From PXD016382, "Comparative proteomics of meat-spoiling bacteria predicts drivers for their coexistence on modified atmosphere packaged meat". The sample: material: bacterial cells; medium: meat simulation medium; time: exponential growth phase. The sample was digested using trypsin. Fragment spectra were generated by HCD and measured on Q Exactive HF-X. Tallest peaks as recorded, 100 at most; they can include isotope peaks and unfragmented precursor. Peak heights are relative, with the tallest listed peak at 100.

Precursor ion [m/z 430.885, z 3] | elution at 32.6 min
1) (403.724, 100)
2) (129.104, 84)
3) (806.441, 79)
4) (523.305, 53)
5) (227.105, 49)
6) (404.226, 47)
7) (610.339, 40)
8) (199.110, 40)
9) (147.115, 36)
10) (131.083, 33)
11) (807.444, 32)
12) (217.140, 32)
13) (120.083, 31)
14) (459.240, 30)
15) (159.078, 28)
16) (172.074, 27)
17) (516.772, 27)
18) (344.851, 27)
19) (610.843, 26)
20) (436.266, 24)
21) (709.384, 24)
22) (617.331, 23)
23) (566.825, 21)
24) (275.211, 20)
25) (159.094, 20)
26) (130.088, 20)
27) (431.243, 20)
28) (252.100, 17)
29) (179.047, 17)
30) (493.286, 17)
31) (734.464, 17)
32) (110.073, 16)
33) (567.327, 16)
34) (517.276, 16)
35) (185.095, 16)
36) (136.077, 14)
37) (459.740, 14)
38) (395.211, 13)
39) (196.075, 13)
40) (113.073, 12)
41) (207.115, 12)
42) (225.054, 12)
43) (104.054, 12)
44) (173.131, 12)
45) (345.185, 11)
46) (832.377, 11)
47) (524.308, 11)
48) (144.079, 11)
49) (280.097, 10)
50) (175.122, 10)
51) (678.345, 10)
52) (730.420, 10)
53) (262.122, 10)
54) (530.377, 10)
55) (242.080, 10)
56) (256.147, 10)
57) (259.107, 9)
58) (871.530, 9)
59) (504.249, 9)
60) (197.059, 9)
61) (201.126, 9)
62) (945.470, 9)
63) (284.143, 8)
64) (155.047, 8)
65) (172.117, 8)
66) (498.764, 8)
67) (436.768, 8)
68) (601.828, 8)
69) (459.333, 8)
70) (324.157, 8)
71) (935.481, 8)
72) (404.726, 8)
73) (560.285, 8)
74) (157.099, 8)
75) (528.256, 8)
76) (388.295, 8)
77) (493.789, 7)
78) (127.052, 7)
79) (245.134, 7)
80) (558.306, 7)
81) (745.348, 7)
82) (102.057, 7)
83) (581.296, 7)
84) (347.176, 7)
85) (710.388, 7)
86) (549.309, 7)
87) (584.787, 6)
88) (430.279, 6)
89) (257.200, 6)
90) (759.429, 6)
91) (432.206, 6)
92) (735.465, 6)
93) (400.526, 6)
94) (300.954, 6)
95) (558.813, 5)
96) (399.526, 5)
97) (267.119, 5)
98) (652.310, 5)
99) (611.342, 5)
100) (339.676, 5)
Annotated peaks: 147.12 (y1 +K), 523.31 (y4 +GYR), 709.38 (y5 +W), 806.44 (y6 +P), 403.72 (y6^2), 935.48 (y7 +E), 516.77 (y8^2 +P), 344.85 (y8^3), 560.29 (y9^2 +S), 172.07 (b2 +NG), 259.11 (b3 +S), 129.10 (y1-H2O), 130.09 (y1-NH3), 395.21 (y6-NH3^2), 459.24 (y7-H2O^2), 155.05 (b2-NH3), 242.08 (b3-NH3), 144.08 (a2), 324.16 (internal PEP), 102.06 (E immonium), 136.08 (Y immonium), 159.09 (W immonium), 345.19 (y8^3+i), 404.23 (y6^2+i), 404.73 (y6^2+2i), 459.74 (y7-H2O^2+i), 517.28 (y8^2+i), 524.31 (y4+i), 710.39 (y5+i), 807.44 (y6+i)
Potential peptides:
1) NGSPEPWGYRK - confident, 99%
Mods: none; Formula: C58H83N17O17; Calculated monoisotopic mass: 1289.6153 Da; Intensity explained: 46%; Cleavages seen: 7 of 10